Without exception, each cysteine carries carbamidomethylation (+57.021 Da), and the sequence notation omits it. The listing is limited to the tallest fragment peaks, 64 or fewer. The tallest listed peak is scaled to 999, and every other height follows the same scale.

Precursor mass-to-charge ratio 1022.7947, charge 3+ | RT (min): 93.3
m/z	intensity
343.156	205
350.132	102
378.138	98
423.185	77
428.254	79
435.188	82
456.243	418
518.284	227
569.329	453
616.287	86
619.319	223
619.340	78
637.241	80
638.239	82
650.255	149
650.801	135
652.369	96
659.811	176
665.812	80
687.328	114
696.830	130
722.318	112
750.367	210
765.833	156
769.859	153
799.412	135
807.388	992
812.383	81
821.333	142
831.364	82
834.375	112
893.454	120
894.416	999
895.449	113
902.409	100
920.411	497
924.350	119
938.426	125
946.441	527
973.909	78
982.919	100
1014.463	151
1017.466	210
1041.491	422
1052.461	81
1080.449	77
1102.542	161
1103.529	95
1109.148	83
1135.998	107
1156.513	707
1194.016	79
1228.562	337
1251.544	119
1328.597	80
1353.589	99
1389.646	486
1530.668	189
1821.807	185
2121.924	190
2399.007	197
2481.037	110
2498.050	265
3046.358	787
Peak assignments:
518.284 → y4
750.367 → y6
807.388 → y7
894.416 → y8
1041.491 → y9
1156.513 → y10
1328.597 → y12
722.318 → y13 2+
1530.668 → y14
765.833 → y14 2+
982.919 → y18 2+
2498.050 → y23
343.156 → b3
456.243 → b4
569.329 → b5
799.412 → b7
946.441 → b8
1102.542 → b10
1389.646 → b13
973.909 → y18-H2O 2+
1052.461 → y20-NH3 2+
2481.037 → y23-NH3
1353.589 → y25-H2O 2+
652.369 → b6-H2O
1821.807 → b17-H2O
350.132 → internal FSD
435.188 → internal TDAF
Proposed peptide: LNDILTEM(ox)GVTDAFSDTADFSGMTEELK (prob. 99%)
Calculated mass: 3065.3733 Da
Precursor error: -3.6 ppm
Bonds covered: 16 of 27
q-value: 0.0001
Measured neutral mass: 3065.362 Da
Stretches of unproven order: L1-D3, T6-E7, G9-V10, T11-A13, T17-A18, M23-T24, E25-K28

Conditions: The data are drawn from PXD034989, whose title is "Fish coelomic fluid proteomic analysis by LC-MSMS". Protease: trypsin. Instrument of acquisition: timsTOF Pro.